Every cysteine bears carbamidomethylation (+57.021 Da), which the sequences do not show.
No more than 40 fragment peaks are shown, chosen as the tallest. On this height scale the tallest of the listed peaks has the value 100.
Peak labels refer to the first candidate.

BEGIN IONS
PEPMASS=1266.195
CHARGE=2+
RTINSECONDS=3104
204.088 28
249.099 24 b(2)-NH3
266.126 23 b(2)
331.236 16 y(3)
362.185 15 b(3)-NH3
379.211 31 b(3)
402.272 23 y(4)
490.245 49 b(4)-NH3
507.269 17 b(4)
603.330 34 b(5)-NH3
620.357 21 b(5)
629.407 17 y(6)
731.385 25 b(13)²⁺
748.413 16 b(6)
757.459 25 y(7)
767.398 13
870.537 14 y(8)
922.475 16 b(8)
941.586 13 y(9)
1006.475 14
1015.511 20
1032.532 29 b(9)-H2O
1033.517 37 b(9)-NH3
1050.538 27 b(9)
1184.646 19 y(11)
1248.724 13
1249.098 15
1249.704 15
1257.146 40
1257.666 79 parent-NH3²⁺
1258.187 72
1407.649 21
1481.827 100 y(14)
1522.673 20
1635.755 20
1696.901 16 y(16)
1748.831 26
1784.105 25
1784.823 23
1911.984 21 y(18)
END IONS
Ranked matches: {"QHLQIQSSQPSLNEAIQNLAAIK": 0.99}
Modifications: none
Matched intensity: 66%
Cleavages seen: 16 of 22
Protein: Glycine N-acyltransferase (GLYAT, Q6IB77)
Order not shown by the fragments: Q1-H2, P10-L12, N18-L19, A21-K23

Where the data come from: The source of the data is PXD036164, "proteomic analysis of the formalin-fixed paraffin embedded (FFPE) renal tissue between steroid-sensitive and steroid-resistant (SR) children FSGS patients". Organism of origin: Homo sapiens. The sample: material: kidney biopsy, formalin-fixed paraffin-embedded; clinical group: focal segmental glomerulosclerosis (children). The digest was prepared with trypsin. Peptides were fragmented with HCD and the spectra were recorded on Q Exactive HF.